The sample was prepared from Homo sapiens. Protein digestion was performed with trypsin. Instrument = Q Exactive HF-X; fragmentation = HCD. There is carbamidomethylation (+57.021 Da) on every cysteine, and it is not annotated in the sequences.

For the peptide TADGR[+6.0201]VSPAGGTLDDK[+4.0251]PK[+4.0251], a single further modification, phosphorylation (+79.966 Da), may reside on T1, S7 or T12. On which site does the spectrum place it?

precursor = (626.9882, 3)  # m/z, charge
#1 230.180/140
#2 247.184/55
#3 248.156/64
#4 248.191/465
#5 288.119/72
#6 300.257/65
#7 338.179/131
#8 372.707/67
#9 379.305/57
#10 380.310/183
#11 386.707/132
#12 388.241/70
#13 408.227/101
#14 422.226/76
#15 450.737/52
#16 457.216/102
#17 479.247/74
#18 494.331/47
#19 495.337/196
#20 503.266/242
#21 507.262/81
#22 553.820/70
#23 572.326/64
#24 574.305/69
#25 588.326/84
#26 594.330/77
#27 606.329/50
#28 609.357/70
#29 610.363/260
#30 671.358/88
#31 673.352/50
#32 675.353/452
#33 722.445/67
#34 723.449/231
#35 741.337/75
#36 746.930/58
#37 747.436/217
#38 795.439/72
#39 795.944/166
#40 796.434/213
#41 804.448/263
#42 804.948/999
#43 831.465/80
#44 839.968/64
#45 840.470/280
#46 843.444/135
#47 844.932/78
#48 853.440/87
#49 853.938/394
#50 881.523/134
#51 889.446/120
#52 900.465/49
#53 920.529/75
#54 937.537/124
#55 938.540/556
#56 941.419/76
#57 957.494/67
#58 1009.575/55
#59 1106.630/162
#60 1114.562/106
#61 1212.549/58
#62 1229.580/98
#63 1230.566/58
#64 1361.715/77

Localized to S7: TADGR[+6.0201]VS[+79.9663]PAGGTLDDK[+4.0251]PK[+4.0251]. There is a fit between y8 at 881.523, y9 at 938.540 and y11 at 1106.630 and S7, and none between y8 at 881.523, y9 at 938.540 and y11 at 1106.630 and T12. With the modification on S7 there is a fit to b5 at 507.262, y16++ at 853.938 and y17++ at 889.446; with it on T1 there is not.

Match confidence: 99%
Peaks accounted for:
y2	248.191
y3	380.310
y4	495.337
y5	610.363
y6	723.449
y8	881.523
y9	938.540
y10	1009.575
y11	1106.630
y11++	553.820
y16++	853.938
y17++	889.446
b3	288.119
b5	507.262
b6	606.329
b9	941.419
y2-H2O	230.180
y9-H2O	920.529
y15-H3PO4++	747.436
y16-H3PO4++	804.948
y16-H2O++	844.932
y17-H3PO4++	840.470
b6-H2O	588.326
b7-H3PO4	675.353
b7-H3PO4++	338.179
b8-H3PO4++	386.707
b9-H3PO4	843.444
b9-H3PO4++	422.226
b10-H3PO4	900.465
b10-H3PO4++	450.737
b11-H3PO4	957.494
b11-H3PO4++	479.247
precursor-H3PO4+++	594.330
int DK[+4.0251]	248.156